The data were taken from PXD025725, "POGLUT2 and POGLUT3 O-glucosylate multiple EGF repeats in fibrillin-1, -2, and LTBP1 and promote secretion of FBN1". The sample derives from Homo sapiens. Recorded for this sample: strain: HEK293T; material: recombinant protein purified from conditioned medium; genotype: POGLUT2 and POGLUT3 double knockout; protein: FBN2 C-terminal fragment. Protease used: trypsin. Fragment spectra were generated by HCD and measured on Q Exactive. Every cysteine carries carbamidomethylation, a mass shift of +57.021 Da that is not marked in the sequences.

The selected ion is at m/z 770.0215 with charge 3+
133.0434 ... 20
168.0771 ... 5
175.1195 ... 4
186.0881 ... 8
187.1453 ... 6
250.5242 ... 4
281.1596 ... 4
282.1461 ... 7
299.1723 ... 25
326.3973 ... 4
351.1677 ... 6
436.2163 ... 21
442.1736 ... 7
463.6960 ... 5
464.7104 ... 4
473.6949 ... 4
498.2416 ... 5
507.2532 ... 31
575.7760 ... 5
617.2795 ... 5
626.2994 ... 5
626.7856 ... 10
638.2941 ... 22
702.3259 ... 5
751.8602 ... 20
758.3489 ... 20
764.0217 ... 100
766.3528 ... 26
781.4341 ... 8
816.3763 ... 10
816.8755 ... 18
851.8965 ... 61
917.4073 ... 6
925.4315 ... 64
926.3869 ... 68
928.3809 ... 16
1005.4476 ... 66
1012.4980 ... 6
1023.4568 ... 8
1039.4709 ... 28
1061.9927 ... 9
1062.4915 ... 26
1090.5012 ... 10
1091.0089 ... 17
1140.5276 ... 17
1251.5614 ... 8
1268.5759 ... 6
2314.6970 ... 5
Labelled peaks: nothing assigned
Rank 1: unassigned